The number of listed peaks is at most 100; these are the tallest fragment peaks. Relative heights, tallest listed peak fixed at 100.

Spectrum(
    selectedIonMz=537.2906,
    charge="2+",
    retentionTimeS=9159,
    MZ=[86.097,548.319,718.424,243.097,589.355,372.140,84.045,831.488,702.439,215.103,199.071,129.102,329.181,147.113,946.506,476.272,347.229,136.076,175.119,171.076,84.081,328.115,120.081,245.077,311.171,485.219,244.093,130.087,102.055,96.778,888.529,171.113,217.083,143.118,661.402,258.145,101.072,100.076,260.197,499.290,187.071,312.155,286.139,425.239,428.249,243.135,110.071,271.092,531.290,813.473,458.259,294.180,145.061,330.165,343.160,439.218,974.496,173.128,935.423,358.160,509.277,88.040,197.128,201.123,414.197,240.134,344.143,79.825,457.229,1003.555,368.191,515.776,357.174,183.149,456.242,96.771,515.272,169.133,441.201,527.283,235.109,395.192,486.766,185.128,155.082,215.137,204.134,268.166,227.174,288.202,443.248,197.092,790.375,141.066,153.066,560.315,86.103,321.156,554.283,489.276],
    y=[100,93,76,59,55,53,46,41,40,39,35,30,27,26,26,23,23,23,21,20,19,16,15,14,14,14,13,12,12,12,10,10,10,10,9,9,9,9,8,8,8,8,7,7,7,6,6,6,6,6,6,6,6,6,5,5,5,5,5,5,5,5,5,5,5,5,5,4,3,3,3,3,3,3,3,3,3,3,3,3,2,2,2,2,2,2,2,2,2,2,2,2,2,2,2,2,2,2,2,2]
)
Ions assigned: 84.045 is immonium E-H2O | 84.081 is immonium K-NH3 | 86.097 is immonium L/I | 88.040 is immonium D | 100.076 is a1 | 102.055 is immonium E | 129.102 is y1-H2O | 130.087 is y1-NH3 | 147.113 is y1 | 173.128 is internal-SL-CO | 199.071 is internal-ES-H2O | 201.123 is internal-SL | 215.103 is a2 | 215.137 is internal-EI-CO | 217.083 is internal-ES | 227.174 is internal-IL | 243.097 is b2 | 243.135 is internal-EI | 245.077 is internal-DE | 260.197 is y2 | 312.155 is internal-LES-H2O | 330.165 is internal-LES | 344.143 is a3 | 347.229 is y3 | 358.160 is internal-DEI | 372.140 is b3 | 443.248 is internal-ILES | 457.229 is a4 | 458.259 is y4-H2O | 476.272 is y4 | 485.219 is b4 | 589.355 is y5 | 702.439 is y6 | 813.473 is y7-H2O | 831.488 is y7 | 946.506 is y8
Best candidate: (+26)-TDEILESLK 85%; or something unlisted 15%
PTMs: an acetaldehyde adduct on the N-terminus
Intensity explained: 58%
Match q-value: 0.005
Measured neutral mass: 1072.567 Da
Residues the ladder does not order: none

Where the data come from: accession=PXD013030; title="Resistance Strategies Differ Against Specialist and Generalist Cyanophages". Experimental condition: organism: Synechococcus; treatment: cyanophage infection. The proteins were cleaved with trypsin. Setup: Q Exactive, HCD.